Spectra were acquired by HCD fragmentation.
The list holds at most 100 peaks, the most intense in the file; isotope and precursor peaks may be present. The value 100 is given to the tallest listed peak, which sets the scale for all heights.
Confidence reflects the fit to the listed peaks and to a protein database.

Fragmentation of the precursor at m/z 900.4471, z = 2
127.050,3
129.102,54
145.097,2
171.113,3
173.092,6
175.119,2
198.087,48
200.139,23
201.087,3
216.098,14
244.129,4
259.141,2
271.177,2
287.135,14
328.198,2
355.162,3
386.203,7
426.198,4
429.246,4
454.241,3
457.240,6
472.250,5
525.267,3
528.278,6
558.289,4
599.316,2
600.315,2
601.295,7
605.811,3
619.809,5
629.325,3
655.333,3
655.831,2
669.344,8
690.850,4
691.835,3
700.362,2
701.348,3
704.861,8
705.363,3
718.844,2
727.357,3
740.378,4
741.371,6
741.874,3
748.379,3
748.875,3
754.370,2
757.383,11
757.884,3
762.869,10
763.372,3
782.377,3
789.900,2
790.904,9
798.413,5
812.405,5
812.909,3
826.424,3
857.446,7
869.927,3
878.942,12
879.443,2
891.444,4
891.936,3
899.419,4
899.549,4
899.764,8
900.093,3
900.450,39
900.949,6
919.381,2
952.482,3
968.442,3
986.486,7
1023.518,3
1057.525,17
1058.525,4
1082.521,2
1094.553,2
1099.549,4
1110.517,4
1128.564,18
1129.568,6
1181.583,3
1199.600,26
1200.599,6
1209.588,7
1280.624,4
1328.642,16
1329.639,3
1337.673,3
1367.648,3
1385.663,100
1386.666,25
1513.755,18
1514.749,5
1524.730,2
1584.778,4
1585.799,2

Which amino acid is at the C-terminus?
It is serine (S).

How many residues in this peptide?
The peptide has 19 residues.

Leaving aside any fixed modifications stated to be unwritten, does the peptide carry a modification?
Yes, it carries carbamylation on the N-terminus.

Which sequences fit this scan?
(carb)-TAAKGEAAAERPGEAAVAS
Confidence: very strong
Also possible: none

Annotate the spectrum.
internal AV: 171.113
internal EA-CO: 173.092
b_2-H2O: 198.087
internal AK: 200.139
internal EA: 201.087
b_2: 216.098
a_3: 259.141
internal AAK: 271.177
b_3: 287.135
internal AAKG: 328.198
internal PGEA: 355.162
internal AKGE: 386.203
internal PGEAA: 426.198
b_5-H2O: 454.241
b_5: 472.250
internal PGEAAV: 525.267
b_6: 601.295
b_14 2+: 691.835
y_8: 701.348
b_15-NH3 2+: 718.844
b_15 2+: 727.357
y_16-H2O 2+: 748.379
y_16-NH3 2+: 748.875
y_16 2+: 757.383
y_16 2+ M+1: 757.884
b_16 2+: 762.869
b_16 2+ M+1: 763.372
b_17 2+: 812.405
b_17 2+ M+1: 812.909
y_9: 857.446
precursor-H2O 2+: 891.444
precursor 2+: 900.450
precursor 2+ M+1: 900.949
y_10: 986.486
y_11: 1057.525
y_11 M+1: 1058.525
b_11-NH3: 1082.521
b_11: 1099.549
y_12: 1128.564
y_12 M+1: 1129.568
y_13-H2O: 1181.583
y_13: 1199.600
y_13 M+1: 1200.599
y_14: 1328.642
y_14 M+1: 1329.639
y_15-H2O: 1367.648
y_15: 1385.663
y_15 M+1: 1386.666
y_16: 1513.755
y_16 M+1: 1514.749
b_16: 1524.730

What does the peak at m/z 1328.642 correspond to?
The identity of the m/z 1328.642 peak is y_14: the last 14 residues (EAAAERPGEAAVAS), charge 1+.

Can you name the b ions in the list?
b2, b3, b5, b6, b11, b14, b15, b16 and b17.

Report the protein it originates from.
Myristoylated alanine-rich C-kinase substrate (MARCKS, P29966), residues 8 to 26.

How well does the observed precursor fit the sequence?
By calculation the m/z is 900.4478, which means an error of -0.7 ppm.